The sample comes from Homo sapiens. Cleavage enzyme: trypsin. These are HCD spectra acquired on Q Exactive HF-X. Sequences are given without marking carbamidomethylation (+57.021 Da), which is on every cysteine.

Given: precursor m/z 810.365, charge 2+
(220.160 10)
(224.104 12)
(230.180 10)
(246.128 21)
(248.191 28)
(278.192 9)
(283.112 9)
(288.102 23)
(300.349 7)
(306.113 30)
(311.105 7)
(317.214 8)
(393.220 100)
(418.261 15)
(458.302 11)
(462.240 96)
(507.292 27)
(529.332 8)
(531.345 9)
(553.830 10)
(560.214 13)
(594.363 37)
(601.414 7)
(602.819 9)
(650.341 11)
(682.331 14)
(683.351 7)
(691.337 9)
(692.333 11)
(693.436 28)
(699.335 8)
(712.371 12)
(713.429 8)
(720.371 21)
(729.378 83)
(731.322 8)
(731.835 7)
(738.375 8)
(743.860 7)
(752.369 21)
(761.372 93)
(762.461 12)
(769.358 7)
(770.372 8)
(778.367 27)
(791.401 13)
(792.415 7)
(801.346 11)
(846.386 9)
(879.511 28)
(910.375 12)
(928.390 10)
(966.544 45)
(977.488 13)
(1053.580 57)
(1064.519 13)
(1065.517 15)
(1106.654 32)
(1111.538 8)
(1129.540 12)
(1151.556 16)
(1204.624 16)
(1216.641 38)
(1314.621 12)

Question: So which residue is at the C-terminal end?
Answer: Arginine (R).

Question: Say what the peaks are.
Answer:
393.220 → y3 +PDR[+6.0201]
560.214 → y4 +S[+79.9663]
692.333 → y5 +K[+4.0251]
791.401 → y6 +V
977.488 → y7 +W
1064.519 → y8 +S
1151.556 → y9 +S
1314.621 → y10 +Y
731.322 → y11++ +M[+15.9949]
306.113 → b3 +GTM[+15.9949]
928.390 → b8
462.240 → y4-H3PO4
594.363 → y5-H3PO4
693.436 → y6-H3PO4
879.511 → y7-H3PO4
966.544 → y8-H3PO4
1053.580 → y9-H3PO4
1216.641 → y10-H3PO4
682.331 → y11-H3PO4++
699.335 → y11-CH4SO++
288.102 → b3-H2O
910.375 → b8-H2O
1129.540 → b10-H3PO4
761.372 → precursor-H3PO4++
778.367 → precursor-CH4SO++
801.346 → precursor-H2O++
283.112 → internal M[+15.9949]Y-CO
311.105 → internal M[+15.9949]Y
1065.517 → y8 13C

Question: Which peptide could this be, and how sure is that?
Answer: GTM[+15.9949]YSSWVK[+4.0251]S[+79.9663]PDR[+6.0201]
Conf.: 0.99

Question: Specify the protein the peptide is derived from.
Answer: Inactive histone-lysine N-methyltransferase 2E (KMT2E, Q8IZD2), residues 1061 to 1073.

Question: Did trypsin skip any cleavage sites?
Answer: Missed cleavages: none.

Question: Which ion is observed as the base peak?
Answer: At m/z 393.220: y3, corresponding to the last 3 residues (PDR), charge 1+.

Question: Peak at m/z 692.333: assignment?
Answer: The peak at m/z 692.333 belongs to y5, i.e. the last 5 residues (KSPDR), charge 1+.